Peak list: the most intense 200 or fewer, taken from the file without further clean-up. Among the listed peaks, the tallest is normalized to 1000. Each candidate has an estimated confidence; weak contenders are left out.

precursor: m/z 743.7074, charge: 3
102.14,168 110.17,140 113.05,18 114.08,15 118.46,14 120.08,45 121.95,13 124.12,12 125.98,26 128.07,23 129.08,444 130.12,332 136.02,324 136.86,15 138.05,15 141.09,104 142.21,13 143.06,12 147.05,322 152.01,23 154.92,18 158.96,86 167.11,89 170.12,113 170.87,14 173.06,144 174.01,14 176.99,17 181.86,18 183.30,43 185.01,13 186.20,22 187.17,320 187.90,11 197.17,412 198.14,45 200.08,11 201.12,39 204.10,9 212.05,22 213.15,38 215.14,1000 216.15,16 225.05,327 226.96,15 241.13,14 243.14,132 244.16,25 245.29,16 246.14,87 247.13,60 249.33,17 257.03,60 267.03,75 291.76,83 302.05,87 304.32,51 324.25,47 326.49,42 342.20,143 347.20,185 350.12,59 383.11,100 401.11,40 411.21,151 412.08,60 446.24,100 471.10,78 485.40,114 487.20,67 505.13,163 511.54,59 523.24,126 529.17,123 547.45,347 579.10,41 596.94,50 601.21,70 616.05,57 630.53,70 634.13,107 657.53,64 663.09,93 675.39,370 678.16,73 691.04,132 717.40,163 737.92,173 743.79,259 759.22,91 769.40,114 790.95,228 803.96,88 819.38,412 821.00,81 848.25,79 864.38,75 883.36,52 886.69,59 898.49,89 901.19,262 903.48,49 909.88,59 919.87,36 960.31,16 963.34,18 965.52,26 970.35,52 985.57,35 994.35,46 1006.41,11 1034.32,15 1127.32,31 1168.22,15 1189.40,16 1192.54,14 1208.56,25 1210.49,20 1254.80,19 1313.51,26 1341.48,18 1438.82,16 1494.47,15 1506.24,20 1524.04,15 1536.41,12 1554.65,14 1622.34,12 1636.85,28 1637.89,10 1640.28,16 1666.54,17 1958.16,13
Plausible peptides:
* ELGEYGFHEYTEVKTVTVK, 99%
PTMs: none; Molecular formula: C102H153N23O33; Explained intensity: 48%
Ions assigned: 215.14 -> a2, 129.08 -> y1-H2O, 819.38 -> y14(2+), 675.39 -> y6, 547.45 -> y5, 225.05 -> b2-H2O, 136.02 -> immonium Y, 147.05 -> y1, 901.19 -> y15(2+), 790.95 -> y13(2+), 347.20 -> y3, 737.92 -> parent-H2O(3+), 102.14 -> a1, 717.40 -> y12(2+), 411.21 -> b4-H2O, 110.17 -> immonium H, 243.14 -> b2, 446.24 -> y4, 663.09 -> y17(3+), 246.14 -> y2, 883.36 -> b15-H2O(2+), 903.48 -> y8, 120.08 -> immonium F, 965.52 -> y16(2+), 1554.65 -> b13

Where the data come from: Cell line lysates digested to peptides, analysed on an Orbitrap Fusion Lumos; includes stable isotope labelled and PRM assays; these runs are reprocessed search results. The peptides come from proteins digested with trypsin. The data come from Orbitrap Fusion Lumos. Fragments were measured at unit resolution, so match them within 0.5 m/z.